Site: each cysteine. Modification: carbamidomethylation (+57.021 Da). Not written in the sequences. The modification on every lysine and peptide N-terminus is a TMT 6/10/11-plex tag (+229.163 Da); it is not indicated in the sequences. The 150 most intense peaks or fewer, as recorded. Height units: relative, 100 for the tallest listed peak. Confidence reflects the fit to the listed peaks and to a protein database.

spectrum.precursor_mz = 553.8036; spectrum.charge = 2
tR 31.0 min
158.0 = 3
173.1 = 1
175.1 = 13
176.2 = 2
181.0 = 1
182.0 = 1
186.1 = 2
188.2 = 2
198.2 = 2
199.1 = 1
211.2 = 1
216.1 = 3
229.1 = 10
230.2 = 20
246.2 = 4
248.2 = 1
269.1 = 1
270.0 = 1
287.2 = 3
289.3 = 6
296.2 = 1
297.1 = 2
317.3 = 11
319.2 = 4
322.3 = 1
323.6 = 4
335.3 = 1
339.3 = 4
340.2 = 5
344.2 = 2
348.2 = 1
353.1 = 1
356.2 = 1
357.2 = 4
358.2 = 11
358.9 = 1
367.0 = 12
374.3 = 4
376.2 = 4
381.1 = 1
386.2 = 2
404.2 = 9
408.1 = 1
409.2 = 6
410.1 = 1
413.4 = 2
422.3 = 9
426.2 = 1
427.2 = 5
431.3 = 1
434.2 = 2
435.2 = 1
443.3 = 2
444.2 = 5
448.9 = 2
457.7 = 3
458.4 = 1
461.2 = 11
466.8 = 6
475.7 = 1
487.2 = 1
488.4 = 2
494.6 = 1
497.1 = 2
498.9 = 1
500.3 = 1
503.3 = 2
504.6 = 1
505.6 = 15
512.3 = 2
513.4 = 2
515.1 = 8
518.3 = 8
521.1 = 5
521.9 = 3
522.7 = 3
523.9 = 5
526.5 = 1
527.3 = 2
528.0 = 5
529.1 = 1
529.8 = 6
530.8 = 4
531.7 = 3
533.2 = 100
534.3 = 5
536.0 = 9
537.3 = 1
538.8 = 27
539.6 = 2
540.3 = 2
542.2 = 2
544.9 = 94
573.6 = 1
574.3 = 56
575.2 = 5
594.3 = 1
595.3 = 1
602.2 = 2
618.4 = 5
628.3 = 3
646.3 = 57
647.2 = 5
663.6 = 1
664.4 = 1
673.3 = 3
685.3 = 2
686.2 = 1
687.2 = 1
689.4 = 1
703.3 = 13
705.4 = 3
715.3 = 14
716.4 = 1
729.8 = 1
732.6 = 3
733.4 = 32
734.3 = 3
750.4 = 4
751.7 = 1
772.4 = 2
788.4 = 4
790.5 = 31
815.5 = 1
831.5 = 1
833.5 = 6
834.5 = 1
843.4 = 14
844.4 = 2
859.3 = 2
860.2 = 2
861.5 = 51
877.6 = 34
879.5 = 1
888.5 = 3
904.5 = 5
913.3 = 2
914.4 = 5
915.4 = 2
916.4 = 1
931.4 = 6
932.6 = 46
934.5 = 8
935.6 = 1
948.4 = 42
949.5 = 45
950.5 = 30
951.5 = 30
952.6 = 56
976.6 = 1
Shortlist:
1. SSELSQAR: 0.99
PTMs: only the fixed ones
Elemental formula: C42[13C]4H80N13[15N]O17
Mass error: -0.4 ppm
Cleavages seen: 7 of 7
Protein match: Ezrin (EZR, P15311)
Protein positions: 535-542
Taxon: Homo sapiens
Measured neutral mass: 1105.593 Da
Residues whose order the peaks leave open: none
Matched peaks: 533.2: b_3 | 544.9: parent-H2O^2 | 646.3: b_4 | 574.3: y_5 | 861.5: b_6 | 932.6: b_7 | 733.4: b_5 | 790.5: y_7 | 843.4: b_6-H2O | 715.3: b_5-H2O | 175.1: y_1 | 703.3: y_6 | 317.3: b_1 | 461.2: y_4 | 229.1: y_2-NH3 | 404.2: b_2 | 289.3: a_1 | 575.2: y_5 M+1 | 647.2: b_4 M+1 | 534.3: b_3 M+1 | 444.2: y_4-NH3 | 914.4: b_7-H2O | 376.2: a_2 | 374.3: y_3 | 357.2: y_3-NH3 | 246.2: y_2 | 628.3: b_4-H2O | 734.3: b_5 M+1 | 158.0: y_1-NH3 | 386.2: b_2-H2O | 443.3: y_4-H2O | 716.4: b_5-H2O M+1

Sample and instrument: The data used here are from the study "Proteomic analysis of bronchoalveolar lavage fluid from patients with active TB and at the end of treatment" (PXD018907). Species of origin: Homo sapiens. Exploratory study of the host proteome in bronchoalveolar lavage fluid supernatant from tuberculosis patients, comparing active pretreatment TB cases with clinically cured patients at the end of standard 6-month therapy (one of whom later relapsed). All ten patient samples were multiplexed in a single TMT 10-plex set and fractionated into 10 fractions before LC-MS. Sample conditions: material: bronchoalveolar lavage fluid supernatant; mixed groups: active TB pretreatment and end of treatment in one TMT set; extract: albumin and IgG depleted, C18 StageTip fractionated peptides; fraction: fraction 1. Digestion: trypsin. Spectra were acquired by CID fragmentation; the instrument was Orbitrap Fusion Lumos. MS2 resolution: low (0.5 m/z tolerance).